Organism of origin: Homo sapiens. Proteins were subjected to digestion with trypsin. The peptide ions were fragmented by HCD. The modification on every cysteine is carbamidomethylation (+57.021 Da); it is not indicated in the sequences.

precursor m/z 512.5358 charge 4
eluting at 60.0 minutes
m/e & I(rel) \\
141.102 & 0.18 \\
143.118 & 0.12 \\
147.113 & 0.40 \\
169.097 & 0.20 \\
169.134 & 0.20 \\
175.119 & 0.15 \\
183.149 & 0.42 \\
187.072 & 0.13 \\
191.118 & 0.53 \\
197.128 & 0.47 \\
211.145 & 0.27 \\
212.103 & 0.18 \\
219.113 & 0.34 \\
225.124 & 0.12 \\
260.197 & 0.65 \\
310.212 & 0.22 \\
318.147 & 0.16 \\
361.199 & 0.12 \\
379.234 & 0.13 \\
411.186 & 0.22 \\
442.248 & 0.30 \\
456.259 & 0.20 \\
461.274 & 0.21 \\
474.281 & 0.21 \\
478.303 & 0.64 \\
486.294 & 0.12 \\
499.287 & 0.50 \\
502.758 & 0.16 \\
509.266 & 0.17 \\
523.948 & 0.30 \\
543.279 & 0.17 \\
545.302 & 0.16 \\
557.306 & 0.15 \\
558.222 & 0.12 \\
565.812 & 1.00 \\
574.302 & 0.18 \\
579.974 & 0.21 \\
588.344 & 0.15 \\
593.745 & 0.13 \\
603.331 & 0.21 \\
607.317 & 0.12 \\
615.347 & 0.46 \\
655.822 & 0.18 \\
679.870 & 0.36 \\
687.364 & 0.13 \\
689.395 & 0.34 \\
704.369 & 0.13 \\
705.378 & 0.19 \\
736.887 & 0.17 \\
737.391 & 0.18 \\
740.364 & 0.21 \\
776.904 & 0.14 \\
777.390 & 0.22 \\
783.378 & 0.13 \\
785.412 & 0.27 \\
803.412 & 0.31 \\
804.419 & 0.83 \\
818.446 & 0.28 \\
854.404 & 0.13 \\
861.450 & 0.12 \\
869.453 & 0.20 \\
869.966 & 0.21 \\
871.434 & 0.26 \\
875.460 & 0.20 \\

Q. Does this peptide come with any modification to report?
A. Modifications to report: none.

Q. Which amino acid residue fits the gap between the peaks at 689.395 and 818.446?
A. The gap equals 129.051 and corresponds to glutamate (E), which has a residue mass of 129.043.

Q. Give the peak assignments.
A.
- y1 +K, 147.113
- y2 +I, 260.197
- y8^2+, 509.266
- y9^2+ +L, 565.812
- y10^2+ +V, 615.347
- y11^2+ +E, 679.870
- y12^2+ +N, 736.887
- y13^2+ +P, 785.412
- y13^3+, 523.948
- y15^2+ +PA, 869.453
- y15^3+, 579.974
- b2 +VP, 197.128
- b3 +I, 310.212
- b5 +PA, 478.303
- b7 +PN, 689.395
- b8 +E, 818.446
- y9-17^2+, 557.306
- y13-17^2+, 776.904
- a2, 169.134
- internal PA-28, 141.102
- internal PA, 169.097
- internal PI-28, 183.149
- internal PI, 211.145
- internal PN, 212.103
- internal PIPA, 379.234
- y12^2+ isotope, 737.391

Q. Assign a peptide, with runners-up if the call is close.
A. VPIPAPNEVLNDRKEDIK
Conf.: 0.98
Could also be: n/a

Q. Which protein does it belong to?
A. pre-mRNA 3' end processing protein WDR33 (WDR33, Q9C0J8), residues 513 to 530.

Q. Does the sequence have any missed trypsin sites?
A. 2, namely after R13 and K14.

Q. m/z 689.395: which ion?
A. mz=689.395; ion=b7; description=the first 7 residues (VPIPAPN), charge 1+